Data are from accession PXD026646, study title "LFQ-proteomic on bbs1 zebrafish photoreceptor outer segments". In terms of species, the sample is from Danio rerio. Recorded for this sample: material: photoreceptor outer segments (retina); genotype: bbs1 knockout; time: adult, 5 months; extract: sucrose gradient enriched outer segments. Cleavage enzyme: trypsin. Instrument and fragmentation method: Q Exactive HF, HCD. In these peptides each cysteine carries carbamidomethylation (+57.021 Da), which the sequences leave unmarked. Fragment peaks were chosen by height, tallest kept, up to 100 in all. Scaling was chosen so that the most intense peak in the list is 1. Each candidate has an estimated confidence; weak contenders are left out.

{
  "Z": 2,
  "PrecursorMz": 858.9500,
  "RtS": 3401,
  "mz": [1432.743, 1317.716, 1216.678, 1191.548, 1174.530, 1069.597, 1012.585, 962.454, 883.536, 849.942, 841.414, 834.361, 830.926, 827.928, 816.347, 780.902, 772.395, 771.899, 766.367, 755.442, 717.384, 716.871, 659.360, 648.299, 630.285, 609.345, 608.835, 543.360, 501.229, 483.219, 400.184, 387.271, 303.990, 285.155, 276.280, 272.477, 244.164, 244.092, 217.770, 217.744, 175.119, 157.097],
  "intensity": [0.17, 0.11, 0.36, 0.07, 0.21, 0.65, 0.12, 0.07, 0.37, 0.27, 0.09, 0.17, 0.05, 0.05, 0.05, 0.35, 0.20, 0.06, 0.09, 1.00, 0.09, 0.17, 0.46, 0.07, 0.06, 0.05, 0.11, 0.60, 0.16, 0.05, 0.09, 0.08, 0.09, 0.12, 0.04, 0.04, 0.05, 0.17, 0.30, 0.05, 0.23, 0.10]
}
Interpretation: GVQDTFGEKPDGVLVR (almost certain)
Formula: C75H121N21O25
Theoretical neutral mass: 1715.8842 Da
Intensity explained: 86%
Cleavages seen: 11 of 15
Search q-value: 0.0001
Protein: Cellular retinaldehyde-binding protein b (rlbp1b, Q6P027)
Position in protein: 83-98
Protein's organism: Danio rerio
Observed mass: 1715.885 Da
Peak annotations:
mz,ion
157.097,b2
175.119,y1
244.092,internal QD
285.155,b3
387.271,y3
400.184,b4
483.219,b5-H2O
501.229,b5
543.360,y5
608.835,y11(2+)
630.285,b6-H2O
648.299,b6
659.360,y12(2+)
716.871,y13(2+)
755.442,y7
771.899,b15(2+)
772.395,y14-NH3(2+)
780.902,y14(2+)
816.347,b8-H2O
834.361,b8
849.942,prec-H2O(2+)
883.536,y8
962.454,b9
1012.585,y9
1069.597,y10
1174.530,b11
1216.678,y11
1317.716,y12
1432.743,y13